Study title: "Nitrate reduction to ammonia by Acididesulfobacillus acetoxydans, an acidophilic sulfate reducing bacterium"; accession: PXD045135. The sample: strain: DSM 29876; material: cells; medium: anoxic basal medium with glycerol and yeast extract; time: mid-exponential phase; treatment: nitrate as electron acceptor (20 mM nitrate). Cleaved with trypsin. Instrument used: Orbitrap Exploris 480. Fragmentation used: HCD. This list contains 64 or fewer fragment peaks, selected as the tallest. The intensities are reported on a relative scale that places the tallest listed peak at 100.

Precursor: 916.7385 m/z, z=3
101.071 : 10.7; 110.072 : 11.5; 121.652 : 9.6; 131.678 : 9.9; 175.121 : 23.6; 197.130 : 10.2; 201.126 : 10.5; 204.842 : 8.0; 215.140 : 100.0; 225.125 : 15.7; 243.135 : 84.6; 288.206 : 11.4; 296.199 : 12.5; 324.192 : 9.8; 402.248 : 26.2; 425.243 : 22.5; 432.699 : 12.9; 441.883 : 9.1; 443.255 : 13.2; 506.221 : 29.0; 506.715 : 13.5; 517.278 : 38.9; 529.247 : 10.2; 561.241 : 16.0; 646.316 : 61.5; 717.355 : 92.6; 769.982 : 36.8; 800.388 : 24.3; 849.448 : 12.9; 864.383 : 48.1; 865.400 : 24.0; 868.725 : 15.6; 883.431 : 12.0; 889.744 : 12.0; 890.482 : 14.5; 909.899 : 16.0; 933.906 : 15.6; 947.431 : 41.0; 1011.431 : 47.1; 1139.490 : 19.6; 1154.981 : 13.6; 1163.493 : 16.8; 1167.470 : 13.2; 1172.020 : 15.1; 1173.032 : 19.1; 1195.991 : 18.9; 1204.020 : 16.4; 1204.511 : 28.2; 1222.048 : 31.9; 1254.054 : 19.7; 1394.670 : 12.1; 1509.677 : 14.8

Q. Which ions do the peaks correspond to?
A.
* 175.121 = y1
* 288.206 = y2
* 402.248 = y3
* 517.278 = y4
* 646.316 = y5
* 717.355 = y6
* 864.383 = y7
* 432.699 = y7(2+)
* 1011.431 = y8
* 506.221 = y8(2+)
* 1139.490 = y9
* 1204.020 = y20(2+)
* 243.135 = b2
* 443.255 = b4
* 947.431 = y8-CH4SO
* 561.241 = y9-H2O(2+)
* 225.125 = b2-H2O
* 324.192 = b3-H2O
* 425.243 = b4-H2O
* 849.448 = b7-H2O
* 933.906 = b16-H2O(2+)
* 215.140 = a2
* 201.126 = VT internal
* 101.071 = imm. Q
* 110.072 = imm. H

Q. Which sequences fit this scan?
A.
1. ELVTWTHPANDEDTQM[Oxidation]M[Oxidation]AEDNLR, 99%

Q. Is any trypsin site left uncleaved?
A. The peptide contains none.

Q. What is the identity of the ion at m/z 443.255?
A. The signal at m/z 443.255 is annotated b4: the first 4 residues (ELVT), charge 1+.

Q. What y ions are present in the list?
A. y1, y2, y3, y4, y5, y6, y7, y8, y9 and y20.

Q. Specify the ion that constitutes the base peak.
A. m/z 215.140 is due to a2, that is, the first 2 residues (EL), charge 1+, minus CO.